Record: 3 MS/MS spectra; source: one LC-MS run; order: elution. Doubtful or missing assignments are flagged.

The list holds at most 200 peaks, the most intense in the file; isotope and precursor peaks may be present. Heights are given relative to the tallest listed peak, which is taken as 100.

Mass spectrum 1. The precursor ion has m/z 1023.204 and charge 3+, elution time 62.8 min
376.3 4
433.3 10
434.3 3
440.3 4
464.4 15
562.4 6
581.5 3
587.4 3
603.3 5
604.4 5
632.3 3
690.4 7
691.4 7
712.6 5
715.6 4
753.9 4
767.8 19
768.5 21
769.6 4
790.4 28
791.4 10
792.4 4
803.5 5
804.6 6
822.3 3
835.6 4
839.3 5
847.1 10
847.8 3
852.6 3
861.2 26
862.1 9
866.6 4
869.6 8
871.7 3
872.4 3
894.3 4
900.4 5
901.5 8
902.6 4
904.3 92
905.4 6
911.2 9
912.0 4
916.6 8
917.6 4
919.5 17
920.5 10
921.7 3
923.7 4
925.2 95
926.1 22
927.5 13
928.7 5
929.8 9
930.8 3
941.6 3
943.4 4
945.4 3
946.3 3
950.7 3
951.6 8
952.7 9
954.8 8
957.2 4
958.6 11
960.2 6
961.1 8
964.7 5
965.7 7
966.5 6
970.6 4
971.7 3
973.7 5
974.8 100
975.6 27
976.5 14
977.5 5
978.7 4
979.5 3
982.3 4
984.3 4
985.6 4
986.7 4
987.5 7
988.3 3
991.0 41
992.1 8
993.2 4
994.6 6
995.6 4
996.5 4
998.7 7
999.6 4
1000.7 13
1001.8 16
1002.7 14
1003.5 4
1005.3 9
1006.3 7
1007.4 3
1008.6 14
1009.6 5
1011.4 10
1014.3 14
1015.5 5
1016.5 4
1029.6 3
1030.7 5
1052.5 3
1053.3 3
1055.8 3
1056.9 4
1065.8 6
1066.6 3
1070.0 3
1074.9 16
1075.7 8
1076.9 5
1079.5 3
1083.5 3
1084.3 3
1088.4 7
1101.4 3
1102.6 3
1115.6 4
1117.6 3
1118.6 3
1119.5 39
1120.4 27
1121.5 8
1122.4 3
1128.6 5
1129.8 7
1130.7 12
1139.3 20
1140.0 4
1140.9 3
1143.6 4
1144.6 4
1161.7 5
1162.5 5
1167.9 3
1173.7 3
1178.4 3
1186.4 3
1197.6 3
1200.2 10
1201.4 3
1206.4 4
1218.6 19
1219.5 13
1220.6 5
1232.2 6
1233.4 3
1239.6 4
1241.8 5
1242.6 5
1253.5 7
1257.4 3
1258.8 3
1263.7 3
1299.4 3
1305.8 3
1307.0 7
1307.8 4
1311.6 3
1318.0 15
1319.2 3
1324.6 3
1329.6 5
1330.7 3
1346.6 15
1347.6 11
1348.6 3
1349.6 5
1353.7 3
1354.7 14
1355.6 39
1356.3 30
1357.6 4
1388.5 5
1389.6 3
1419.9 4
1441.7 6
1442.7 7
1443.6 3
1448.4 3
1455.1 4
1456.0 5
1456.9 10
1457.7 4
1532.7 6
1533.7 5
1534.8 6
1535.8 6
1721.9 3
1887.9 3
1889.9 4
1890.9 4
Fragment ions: 974.8 b13^2, 925.2 b12^2, 1119.5 y7, 790.4 y4, 1120.4 y7 iso1, 861.2 b11^2, 1139.3 b16^2, 1218.6 y8, 767.8 b10^2, 919.5 y5, 1074.9 b15^2 or b5, 1346.6 y9, 464.4 b4^2, 1318.0 b18^2, 1219.5 y8 iso1, 927.5 b4, 1347.6 y9 iso1, 433.3 y2, 920.5 y5 iso1, 791.4 y4 iso1, 901.5 y5-18, 1532.7 y10, 1535.8 b10 iso1, 1534.8 b10, 562.4 y3, 1533.7 y10 iso1, 928.7 b4 iso1, 1161.7 b6, 902.6 y5-18 iso1, 376.3 y1, 715.6 b2, 587.4 b1, 434.3 y2 iso1
Sequences that fit:
1. [TMT6plex]-K[TMT6plex]QPDFSTSGQWQVVTEC[Nethylmaleimide]EGK[TMT6plex] at M+1, probability 98%
Modified residues: a TMT 6/10/11-plex tag on the N-terminus, a TMT 6/10/11-plex tag on K1, N-ethylmaleimide on C17 and a TMT 6/10/11-plex tag on K20; Bond coverage: 13 of 19

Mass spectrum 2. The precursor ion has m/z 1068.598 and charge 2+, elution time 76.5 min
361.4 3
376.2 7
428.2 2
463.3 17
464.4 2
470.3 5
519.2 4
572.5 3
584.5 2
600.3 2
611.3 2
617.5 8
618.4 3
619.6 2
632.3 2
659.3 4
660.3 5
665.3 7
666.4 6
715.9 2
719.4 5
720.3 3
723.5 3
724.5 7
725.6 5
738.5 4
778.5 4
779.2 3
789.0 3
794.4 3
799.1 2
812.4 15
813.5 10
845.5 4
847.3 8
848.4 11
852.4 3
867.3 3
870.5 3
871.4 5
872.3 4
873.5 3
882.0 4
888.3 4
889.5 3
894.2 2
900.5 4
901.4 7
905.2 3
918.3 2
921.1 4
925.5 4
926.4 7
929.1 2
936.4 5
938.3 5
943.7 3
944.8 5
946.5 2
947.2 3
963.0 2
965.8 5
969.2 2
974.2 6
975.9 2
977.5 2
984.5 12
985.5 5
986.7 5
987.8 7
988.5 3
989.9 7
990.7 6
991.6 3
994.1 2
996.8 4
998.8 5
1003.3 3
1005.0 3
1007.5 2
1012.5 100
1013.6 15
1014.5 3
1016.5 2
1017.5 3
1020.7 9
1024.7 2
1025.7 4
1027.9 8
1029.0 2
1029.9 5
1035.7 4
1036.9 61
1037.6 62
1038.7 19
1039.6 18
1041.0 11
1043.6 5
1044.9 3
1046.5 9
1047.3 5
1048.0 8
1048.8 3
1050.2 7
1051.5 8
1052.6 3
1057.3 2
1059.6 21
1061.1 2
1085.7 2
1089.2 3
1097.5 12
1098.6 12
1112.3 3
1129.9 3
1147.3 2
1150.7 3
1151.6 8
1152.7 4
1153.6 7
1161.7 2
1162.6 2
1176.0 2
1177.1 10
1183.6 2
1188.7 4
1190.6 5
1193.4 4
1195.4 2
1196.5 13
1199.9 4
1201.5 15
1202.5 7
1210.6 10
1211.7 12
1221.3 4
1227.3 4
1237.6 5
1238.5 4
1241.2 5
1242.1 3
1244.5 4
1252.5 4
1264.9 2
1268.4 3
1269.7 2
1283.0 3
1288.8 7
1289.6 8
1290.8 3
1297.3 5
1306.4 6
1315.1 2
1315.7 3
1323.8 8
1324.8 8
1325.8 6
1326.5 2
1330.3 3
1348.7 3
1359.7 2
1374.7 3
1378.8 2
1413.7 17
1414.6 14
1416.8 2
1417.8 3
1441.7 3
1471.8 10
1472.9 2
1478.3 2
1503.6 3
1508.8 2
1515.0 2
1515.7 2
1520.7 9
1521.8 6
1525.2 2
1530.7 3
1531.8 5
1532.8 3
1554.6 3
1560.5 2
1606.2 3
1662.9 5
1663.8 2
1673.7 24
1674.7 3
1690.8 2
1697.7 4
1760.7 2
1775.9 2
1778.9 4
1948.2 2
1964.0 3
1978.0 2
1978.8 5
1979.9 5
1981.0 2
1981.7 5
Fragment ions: 463.3 y2, 812.4 y5, 1097.5 b7, 984.5 b6, 1210.6 b8, 1020.7 y7-18, 847.3 b5, 1151.6 y8, 1323.8 b9, 1288.8 y9, 665.3 y4, 985.5 b6 iso1, 719.4 b4, 925.5 y6, 1152.7 y8 iso1, 794.4 y5-18, 464.4 y2 iso1, 1416.8 y10
Sequences that fit:
1. [TMT6plex]-MLMNQHILIFSDSK[TMT6plex] at M+1, probability 80%
2. [TMT6plex]-MLMNQ[Deamidated]HILIFSDSK[TMT6plex], probability 15%

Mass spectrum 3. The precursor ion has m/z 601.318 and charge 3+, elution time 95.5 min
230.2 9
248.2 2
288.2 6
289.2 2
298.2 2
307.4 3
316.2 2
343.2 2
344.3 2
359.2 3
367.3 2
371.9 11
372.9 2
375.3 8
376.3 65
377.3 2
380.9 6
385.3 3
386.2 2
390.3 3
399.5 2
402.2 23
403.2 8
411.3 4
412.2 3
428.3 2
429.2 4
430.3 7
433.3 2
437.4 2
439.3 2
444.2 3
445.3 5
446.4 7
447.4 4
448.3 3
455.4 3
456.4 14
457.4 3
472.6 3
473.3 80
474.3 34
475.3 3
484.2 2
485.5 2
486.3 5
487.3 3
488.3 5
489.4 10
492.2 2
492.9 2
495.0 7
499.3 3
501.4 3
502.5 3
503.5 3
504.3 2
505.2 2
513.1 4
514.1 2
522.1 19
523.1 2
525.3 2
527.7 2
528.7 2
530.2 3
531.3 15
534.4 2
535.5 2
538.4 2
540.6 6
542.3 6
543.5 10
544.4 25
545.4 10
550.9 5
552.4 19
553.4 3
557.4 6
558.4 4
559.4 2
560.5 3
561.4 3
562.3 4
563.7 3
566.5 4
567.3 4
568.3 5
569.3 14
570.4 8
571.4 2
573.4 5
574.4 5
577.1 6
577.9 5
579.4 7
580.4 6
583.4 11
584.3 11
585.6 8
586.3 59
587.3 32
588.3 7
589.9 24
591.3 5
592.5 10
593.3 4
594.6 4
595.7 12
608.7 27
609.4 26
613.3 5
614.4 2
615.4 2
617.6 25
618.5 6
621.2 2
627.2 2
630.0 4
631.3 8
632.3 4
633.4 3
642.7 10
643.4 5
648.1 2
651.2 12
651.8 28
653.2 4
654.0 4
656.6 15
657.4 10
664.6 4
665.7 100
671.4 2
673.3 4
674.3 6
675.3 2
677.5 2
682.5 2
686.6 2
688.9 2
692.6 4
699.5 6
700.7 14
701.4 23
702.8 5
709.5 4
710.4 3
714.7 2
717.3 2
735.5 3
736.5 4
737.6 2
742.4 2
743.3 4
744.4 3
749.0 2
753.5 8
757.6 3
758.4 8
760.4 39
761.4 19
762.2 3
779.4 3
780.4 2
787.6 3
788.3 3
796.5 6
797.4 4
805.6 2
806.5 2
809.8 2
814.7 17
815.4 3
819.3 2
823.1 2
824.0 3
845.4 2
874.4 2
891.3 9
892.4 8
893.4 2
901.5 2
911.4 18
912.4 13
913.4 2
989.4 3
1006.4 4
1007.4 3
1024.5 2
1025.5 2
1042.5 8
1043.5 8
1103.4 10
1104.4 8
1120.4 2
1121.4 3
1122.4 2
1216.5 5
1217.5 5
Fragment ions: 665.7 b10^2, 473.3 y4, 586.3 y5, 760.4 b5, 474.3 y4 iso1, 608.7 b9^2, 544.4 b3, 402.2 y3, 552.4 b8^2, 761.4 b5 iso1, 522.1 y9^2, 911.4 y8, 814.7 b13^2, 456.4 y8^2, 569.3 y5-17, 912.4 y8 iso1, 545.4 b3 iso1, 1103.4 b8, 891.3 b6, 631.3 b4, 403.2 y3 iso1, 1104.4 b8 iso1, 430.3 b2, 699.5 y6, 288.2 y2, 796.5 y7, 1216.5 b9, 632.3 b4 iso1, 1006.4 b7
Sequences that fit:
1. [TMT6plex]-SLNSEMDN[Ammonia-loss]ILANLR, probability 70%

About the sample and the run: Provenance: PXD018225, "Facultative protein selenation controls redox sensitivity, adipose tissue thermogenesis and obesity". Organism of origin: Mus musculus. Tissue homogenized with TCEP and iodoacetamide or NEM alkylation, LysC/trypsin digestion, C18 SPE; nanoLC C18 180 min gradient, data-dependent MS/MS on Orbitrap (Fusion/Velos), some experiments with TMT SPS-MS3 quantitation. The digesting enzyme was trypsin. The instrument was LTQ Orbitrap Velos, and the fragmentation method was CID. Fragment masses are of low resolution, good to about 0.5 m/z.